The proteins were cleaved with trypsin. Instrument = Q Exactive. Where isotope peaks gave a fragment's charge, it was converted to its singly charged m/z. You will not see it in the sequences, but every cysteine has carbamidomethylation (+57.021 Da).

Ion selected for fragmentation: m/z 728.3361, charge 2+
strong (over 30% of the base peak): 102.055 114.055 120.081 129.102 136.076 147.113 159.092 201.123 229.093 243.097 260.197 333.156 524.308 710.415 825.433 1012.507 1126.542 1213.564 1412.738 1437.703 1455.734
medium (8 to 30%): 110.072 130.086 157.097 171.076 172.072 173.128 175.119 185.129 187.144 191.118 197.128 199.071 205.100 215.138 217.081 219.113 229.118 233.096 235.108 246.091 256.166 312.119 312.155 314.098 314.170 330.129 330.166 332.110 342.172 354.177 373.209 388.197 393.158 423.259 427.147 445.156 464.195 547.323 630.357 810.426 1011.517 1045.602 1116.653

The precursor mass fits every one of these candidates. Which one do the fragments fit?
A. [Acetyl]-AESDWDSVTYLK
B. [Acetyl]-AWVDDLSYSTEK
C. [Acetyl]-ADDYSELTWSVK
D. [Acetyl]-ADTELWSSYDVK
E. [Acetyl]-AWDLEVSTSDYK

Selected: A, [Acetyl]-AESDWDSVTYLK.

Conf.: firm, 99%
Marked peaks: imm. E at 102.06, b1 at 114.06, y7 at 825.43, imm. W at 159.09, y1-H2O at 129.10, b2 at 243.10, imm. Y at 136.08, y1 at 147.11, y4 at 524.31, y6 at 710.42, y10 at 1213.56, y2 at 260.20, y9 at 1126.54, y8 at 1011.52, y3 at 423.26, internal-ESD-H2O at 314.10, y1-NH3 at 130.09, b4-H2O at 427.15, internal-ESD at 332.11, b3-H2O at 312.12, b3 at 330.13, b4 at 445.16